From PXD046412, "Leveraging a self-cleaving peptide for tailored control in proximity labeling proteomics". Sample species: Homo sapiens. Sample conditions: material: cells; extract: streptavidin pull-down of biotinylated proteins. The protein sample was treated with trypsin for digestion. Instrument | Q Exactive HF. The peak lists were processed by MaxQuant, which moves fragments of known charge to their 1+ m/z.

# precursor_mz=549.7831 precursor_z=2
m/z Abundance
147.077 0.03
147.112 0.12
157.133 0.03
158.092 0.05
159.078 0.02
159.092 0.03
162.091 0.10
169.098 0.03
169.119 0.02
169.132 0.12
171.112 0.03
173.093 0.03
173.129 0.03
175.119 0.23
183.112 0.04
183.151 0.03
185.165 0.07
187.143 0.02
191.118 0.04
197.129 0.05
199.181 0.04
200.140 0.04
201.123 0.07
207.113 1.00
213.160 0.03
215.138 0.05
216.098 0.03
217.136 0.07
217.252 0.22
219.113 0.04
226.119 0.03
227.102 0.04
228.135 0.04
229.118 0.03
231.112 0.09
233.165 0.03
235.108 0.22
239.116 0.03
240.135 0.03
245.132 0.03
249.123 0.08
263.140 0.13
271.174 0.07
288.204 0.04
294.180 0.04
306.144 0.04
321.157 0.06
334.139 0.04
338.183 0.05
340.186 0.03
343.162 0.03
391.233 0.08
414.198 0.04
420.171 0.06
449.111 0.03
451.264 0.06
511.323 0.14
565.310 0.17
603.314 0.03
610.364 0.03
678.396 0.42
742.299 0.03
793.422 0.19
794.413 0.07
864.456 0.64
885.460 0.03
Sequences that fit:
#1 SFADINLYR (prob. 99%)
Molecular formula: C50H75N13O15 | Calculated monoisotopic mass: 1097.5506 Da | Precursor error: +1.0 ppm | Cleavages seen: 7 of 8 | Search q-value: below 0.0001 | From protein: GTPase NRas (NRAS, P01111) | Location: 89-97 | Protein's organism: Homo sapiens | Precursor neutral mass: 1097.552 Da
Assigned peaks: {"207.113": "a2", "864.456": "y7", "678.396": "y5", "175.119": "y1", "235.108": "b2", "793.422": "y6", "565.310": "y4", "201.123": "int DI-CO", "321.157": "y2-NH3", "451.264": "y3", "338.183": "y2", "158.092": "y1-NH3", "334.139": "int FAD", "414.198": "int ADIN", "200.140": "int IN-CO", "228.135": "int IN", "191.118": "int FA-CO", "219.113": "int FA", "306.144": "b3", "343.162": "int DIN", "229.118": "int DI"}